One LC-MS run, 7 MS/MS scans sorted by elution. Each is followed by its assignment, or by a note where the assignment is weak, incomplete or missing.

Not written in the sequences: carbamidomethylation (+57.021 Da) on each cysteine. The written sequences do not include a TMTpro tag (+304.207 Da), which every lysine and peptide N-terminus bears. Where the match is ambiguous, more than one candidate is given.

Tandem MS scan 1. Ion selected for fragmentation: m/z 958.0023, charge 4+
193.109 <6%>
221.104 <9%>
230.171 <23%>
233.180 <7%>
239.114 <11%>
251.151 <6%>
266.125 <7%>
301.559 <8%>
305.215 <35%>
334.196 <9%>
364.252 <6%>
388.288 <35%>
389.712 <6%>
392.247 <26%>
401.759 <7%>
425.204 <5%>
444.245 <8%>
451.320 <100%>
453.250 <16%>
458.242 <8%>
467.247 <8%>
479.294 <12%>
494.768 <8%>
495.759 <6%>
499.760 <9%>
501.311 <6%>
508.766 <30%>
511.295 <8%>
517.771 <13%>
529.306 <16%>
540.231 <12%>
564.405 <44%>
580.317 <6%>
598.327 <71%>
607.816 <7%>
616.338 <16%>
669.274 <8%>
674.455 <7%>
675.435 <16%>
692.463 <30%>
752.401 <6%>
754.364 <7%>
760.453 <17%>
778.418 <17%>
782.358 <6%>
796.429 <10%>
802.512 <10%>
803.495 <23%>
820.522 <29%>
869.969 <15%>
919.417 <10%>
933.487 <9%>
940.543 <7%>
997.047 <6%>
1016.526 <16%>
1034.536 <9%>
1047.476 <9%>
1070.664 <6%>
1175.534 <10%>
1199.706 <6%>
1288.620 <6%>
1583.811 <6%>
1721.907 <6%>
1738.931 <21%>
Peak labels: 451.320 y1, 598.327 b3-H2O, 564.405 y2, 305.215 whole tag, 692.463 y3, 820.522 y4, 392.247 b1, 803.495 y4-NH3, 1738.931 y12, 760.453 internal PETK, 675.435 y3-NH3, 616.338 b3, 529.306 b2, 869.969 y12^2+, 517.771 b7-H3PO4^2+, 479.294 y5^2+, 540.231 internal PPTED, 239.114 internal HT, 796.429 b5-H3PO4, 802.512 y4-H2O, 933.487 b6-H3PO4, 1034.536 b7-H3PO4, 221.104 internal HT-H2O, 669.274 internal PPTEDE, 467.247 b6-H3PO4^2+, 511.295 b2-H2O, 266.125 internal HQ, 674.455 y3-H2O, 501.311 a2, 251.151 internal LH, 1199.706 y7, 1583.811 b23-H3PO4^2+, 580.317 y12^3+, 364.252 a1, 1070.664 y6, 1721.907 y12-NH3, 425.204 internal PTPE
Rank 1: SHSPT[Phospho]HTPTPETKPPTEDELHQQIK as its M+1 isotope
Match confidence: moderate, 75%
Competing matches: SHS[Phospho]PTHTPTPETKPPTEDELHQQIK as its M+1 isotope (very low, 15%); SHSPTHT[Phospho]PTPETKPPTEDELHQQIK as its M+1 isotope (very low, 5%)
The peaks do not settle the modification site.

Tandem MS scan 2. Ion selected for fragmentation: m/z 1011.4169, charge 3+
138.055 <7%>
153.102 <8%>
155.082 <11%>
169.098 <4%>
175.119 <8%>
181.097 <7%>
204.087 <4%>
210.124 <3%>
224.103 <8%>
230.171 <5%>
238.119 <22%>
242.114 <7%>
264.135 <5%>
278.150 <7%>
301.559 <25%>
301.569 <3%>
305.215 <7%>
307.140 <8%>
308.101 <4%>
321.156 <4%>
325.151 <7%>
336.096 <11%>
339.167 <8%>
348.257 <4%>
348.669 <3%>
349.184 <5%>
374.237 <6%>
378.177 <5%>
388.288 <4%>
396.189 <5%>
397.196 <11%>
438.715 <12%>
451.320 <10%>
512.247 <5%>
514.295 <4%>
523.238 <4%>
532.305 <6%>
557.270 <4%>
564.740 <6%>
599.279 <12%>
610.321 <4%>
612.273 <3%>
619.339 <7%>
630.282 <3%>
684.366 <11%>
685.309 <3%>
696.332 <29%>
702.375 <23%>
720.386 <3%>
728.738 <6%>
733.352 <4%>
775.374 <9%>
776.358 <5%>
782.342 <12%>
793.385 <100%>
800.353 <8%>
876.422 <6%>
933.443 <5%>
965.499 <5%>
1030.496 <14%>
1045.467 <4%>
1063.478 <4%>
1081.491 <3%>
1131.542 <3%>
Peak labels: 793.385 y7, 696.332 y6, 1030.496 y10-H3PO4, 599.279 y5, 438.715 y8-H3PO4^2+, 397.196 y7^2+, 155.082 internal PG, 336.096 internal T[Phospho]PG, 775.374 y7-H2O, 800.353 b5-H3PO4, 224.103 internal PGS-H2O, 175.119 y1, 305.215 whole tag, 619.339 b4-H3PO4, 242.114 internal PGS, 876.422 y8-H3PO4, 532.305 b3-H3PO4, 564.740 y10^2+, 933.443 y9-H3PO4, 512.247 y4, 776.358 y7-NH3, 349.184 y3, 630.282 b3, 612.273 b3-H2O, 1131.542 y11-H3PO4, 348.669 y6^2+
Rank 1: S[Phospho]GTST[Phospho]PTT[Phospho]PGSTAITPGT[Phospho]PPSYSSR
Match confidence: low, 55%
Competing matches: S[Phospho]GTST[Phospho]PT[Phospho]TPGSTAITPGT[Phospho]PPSYSSR (very low, 15%); S[Phospho]GTST[Phospho]PTTPGS[Phospho]TAITPGT[Phospho]PPSYSSR (very low, 10%); S[Phospho]GTST[Phospho]PTTPGST[Phospho]AITPGT[Phospho]PPSYSSR (very low, 10%)
The peaks do not settle the modification site.

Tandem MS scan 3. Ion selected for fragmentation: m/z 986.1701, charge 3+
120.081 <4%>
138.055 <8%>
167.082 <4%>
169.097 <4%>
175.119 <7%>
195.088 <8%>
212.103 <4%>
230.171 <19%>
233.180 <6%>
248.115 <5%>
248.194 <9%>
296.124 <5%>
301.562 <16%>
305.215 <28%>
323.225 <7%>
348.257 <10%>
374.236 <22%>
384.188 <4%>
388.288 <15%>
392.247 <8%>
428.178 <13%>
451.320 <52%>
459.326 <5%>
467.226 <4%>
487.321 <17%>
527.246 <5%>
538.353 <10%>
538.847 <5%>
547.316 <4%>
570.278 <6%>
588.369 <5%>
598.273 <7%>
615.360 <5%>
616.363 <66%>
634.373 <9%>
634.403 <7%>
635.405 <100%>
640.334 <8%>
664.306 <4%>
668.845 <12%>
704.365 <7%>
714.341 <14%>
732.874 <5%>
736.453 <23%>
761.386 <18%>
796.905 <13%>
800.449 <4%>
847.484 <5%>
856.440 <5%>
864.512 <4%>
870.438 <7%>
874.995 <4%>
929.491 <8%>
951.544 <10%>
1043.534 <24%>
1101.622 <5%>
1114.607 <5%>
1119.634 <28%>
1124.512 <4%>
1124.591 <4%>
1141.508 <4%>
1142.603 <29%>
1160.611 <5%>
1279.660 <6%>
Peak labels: 635.405 y3, 616.363 b3-H3PO4, 451.320 y1, 1142.603 b8-H3PO4, 1119.634 y8, 305.215 whole tag, 1043.534 b7-H3PO4, 736.453 y4, 761.386 b13-H3PO4^2+, 487.321 b2-H3PO4, 714.341 b3, 796.905 b14-H3PO4^2+, 428.178 internal PSEN, 668.845 b10-H3PO4^2+, 951.544 y6, 538.353 y2, 640.334 b9-H3PO4^2+, 929.491 b6-H3PO4, 195.088 internal HG, 704.365 b11-H3PO4^2+, 870.438 b15-H3PO4^2+, 1279.660 b9-H3PO4, 1101.622 y8-H2O, 732.874 b12-H3PO4^2+, 847.484 y5-NH3, 527.246 internal PSENV, 169.097 internal PA, 384.188 internal PASQ, 120.081 F immonium, 800.449 b5-H3PO4, 664.306 internal PSENVH, 1141.508 b7, 864.512 y5
Rank 1: S[Phospho]LEPSENVHGAGGAFPASQTPSK
Match confidence: high, 90%
Competing matches: none found
Theoretical neutral mass: 2955.4625 Da
Mass error: +8.8 ppm
Matched intensity: 71%
Backbone bonds with an ion: 9 of 22

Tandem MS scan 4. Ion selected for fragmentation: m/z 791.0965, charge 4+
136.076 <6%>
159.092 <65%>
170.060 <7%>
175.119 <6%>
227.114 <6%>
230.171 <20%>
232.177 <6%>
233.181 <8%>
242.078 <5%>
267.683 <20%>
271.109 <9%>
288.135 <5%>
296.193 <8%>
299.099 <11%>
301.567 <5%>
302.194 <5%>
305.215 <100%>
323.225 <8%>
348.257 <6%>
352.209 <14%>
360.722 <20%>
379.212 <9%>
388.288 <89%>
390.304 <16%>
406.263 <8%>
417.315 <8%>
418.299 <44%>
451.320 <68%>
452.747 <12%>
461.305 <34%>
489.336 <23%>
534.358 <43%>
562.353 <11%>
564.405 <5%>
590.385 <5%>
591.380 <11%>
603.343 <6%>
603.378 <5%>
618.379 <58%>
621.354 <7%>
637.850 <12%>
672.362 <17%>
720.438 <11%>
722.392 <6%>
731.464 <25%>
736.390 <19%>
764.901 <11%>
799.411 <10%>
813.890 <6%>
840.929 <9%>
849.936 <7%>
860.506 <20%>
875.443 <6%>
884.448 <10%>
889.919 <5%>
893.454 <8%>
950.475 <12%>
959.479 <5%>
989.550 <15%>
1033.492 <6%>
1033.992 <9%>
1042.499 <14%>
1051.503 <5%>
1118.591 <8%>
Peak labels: 305.215 whole tag, 451.320 y1, 159.092 W immonium, 618.379 b3, 418.299 b1, 534.358 y2-CH4SO, 731.464 b4, 489.336 b2, 860.506 b5, 736.390 b10-H3PO4^2+, 672.362 b9-H3PO4^2+, 390.304 a1, 989.550 b6, 637.850 b8^2+, 764.901 b11-H3PO4^2+, 720.438 y3-CH4SO, 1118.591 b7, 813.890 b11^2+, 590.385 a3
Rank 1: IAELEEERS[Phospho]QGSTS[Phospho]NS[Phospho]DWM[Oxidation]K
Match confidence: very low, 25%
Competing matches: IAELEEERS[Phospho]QGST[Phospho]S[Phospho]NSDWM[Oxidation]K (very low, 15%); IAELEEERS[Phospho]QGST[Phospho]SNS[Phospho]DWM[Oxidation]K (very low, 15%); IAELEEERS[Phospho]QGS[Phospho]TS[Phospho]NSDWM[Oxidation]K (very low, 15%)
The peaks do not settle the modification site.

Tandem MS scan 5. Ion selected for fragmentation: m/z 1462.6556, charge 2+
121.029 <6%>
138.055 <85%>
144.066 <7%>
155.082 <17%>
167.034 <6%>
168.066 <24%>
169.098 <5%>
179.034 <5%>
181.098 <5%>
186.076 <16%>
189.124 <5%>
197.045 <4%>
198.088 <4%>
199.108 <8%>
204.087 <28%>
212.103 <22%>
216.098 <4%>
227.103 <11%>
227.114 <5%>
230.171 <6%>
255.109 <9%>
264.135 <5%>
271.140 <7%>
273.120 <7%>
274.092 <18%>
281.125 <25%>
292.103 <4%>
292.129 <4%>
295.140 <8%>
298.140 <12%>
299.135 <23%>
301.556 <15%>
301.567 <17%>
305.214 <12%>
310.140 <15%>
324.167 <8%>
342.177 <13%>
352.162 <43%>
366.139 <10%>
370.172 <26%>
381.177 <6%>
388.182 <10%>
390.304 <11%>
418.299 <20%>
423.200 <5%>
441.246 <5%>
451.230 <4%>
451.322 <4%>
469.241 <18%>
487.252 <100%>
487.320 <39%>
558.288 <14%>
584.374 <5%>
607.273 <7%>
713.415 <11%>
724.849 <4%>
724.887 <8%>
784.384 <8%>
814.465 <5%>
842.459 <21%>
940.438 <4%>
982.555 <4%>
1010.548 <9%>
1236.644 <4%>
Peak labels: 487.252 y6, 487.320 b2-H3PO4, 370.172 internal PGGSA, 299.135 internal PGGS, 212.103 internal PGG, 842.459 b5-H3PO4, 418.299 b1, 469.241 y6-H2O, 558.288 y7, 298.140 internal EPA, 305.214 whole tag, 713.415 b4-H3PO4, 390.304 a1, 1010.548 b7-H3PO4, 784.384 y9, 273.120 internal GGSA, 584.374 b3-H3PO4, 189.124 y2, 940.438 b5, 1236.644 b9-H3PO4, 198.088 internal GSA-H2O, 216.098 internal GSA
Rank 1: LS[Phospho]PEEPAPEAPETPET[Phospho]PEAPGGSAV as its M+1 isotope
Match confidence: low, 45%
Competing matches: LS[Phospho]PEEPAPEAPET[Phospho]PETPEAPGGSAV as its M+1 isotope (very low, 25%)
The peaks do not settle the modification site.

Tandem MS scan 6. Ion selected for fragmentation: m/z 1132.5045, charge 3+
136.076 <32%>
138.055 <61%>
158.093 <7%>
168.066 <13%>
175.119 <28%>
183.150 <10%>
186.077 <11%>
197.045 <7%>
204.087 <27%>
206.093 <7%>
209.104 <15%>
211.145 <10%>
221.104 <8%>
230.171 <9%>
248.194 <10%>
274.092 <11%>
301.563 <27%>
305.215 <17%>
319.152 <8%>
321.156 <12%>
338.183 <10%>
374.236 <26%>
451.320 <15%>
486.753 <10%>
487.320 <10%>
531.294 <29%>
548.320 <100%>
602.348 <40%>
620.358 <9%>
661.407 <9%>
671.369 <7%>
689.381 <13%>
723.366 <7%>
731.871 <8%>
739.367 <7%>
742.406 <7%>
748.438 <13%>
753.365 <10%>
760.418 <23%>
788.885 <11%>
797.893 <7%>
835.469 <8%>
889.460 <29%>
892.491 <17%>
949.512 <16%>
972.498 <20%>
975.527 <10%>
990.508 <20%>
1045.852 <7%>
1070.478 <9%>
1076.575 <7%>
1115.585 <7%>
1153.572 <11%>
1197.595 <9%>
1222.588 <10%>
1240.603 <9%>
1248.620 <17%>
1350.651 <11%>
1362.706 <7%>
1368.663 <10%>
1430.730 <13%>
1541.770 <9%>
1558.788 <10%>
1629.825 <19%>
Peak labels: 548.320 y4, 602.348 b3-H3PO4, 136.076 Y immonium, 531.294 y4-NH3, 889.460 b6-H3PO4, 175.119 y1, 760.418 b5-H3PO4, 990.508 b7-H3PO4, 892.491 y8, 305.215 whole tag, 1248.620 y12-CH4SO, 209.104 internal HA, 689.381 b4-H3PO4, 748.438 y6, 321.156 y2-NH3, 1153.572 b8-H3PO4, 788.885 b12-H3PO4^2+, 753.365 b11-H3PO4^2+, 338.183 y2, 1368.663 b10-H3PO4, 183.150 internal IP-CO, 975.527 y9-CH4SO, 487.320 b2-H3PO4, 211.145 internal IP, 661.407 y5, 1197.595 y11, 1070.478 b7-H2O, 1240.603 b9-H3PO4, 835.469 y7, 1076.575 y10-CH4SO, 158.093 y1-NH3
Rank 1: S[Phospho]LDSAETYSQHAQS[Phospho]LDGTM[Oxidation]GSSIPLYR as its M+1 isotope
Match confidence: moderate, 80%
Competing matches: SLDS[Phospho]AETYSQHAQS[Phospho]LDGTM[Oxidation]GSSIPLYR as its M+1 isotope (very low, 15%)
The peaks do not settle the modification site.

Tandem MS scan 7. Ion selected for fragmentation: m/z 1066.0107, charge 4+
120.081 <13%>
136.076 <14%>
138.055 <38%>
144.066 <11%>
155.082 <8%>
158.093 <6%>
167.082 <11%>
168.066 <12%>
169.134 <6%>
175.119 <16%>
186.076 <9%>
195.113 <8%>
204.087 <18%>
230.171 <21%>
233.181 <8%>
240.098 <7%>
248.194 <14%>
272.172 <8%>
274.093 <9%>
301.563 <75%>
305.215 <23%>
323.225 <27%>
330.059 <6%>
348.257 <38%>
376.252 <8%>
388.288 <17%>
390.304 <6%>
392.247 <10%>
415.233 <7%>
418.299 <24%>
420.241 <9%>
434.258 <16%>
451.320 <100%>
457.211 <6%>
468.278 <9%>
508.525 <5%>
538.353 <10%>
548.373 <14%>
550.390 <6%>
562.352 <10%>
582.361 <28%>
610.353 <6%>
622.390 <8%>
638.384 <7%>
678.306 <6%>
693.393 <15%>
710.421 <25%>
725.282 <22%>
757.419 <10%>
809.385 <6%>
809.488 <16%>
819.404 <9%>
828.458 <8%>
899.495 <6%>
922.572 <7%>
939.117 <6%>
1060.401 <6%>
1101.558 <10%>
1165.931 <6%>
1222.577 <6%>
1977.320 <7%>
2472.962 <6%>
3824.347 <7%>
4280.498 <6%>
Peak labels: 451.320 y1, 348.257 a1, 582.361 y2, 710.421 y3, 305.215 whole tag, 809.488 y4, 693.393 y3-NH3, 120.081 F immonium, 1101.558 b8, 757.419 b4, 819.404 b12^2+, 376.252 b1, 828.458 b5, 922.572 y5, 610.353 b3, 899.495 b6
Rank 1: ASFFAASDENHRPLS[Phospho]AAS[Phospho]NSDQLEEQALVQMK as its M+1 isotope
Match confidence: very low, 30%
Competing matches: ASFFAASDENHRPLSAAS[Phospho]NS[Phospho]DQLEEQALVQMK as its M+1 isotope (very low, 30%); ASFFAASDENHRPLS[Phospho]AASNS[Phospho]DQLEEQALVQMK as its M+1 isotope (very low, 25%)
The peaks do not settle the modification site.

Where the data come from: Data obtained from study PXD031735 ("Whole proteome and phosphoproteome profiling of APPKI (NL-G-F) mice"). The sample is from Mus musculus. Sample details: material: brain. The enzyme used for digestion was trypsin. Acquired on Q Exactive HF with HCD.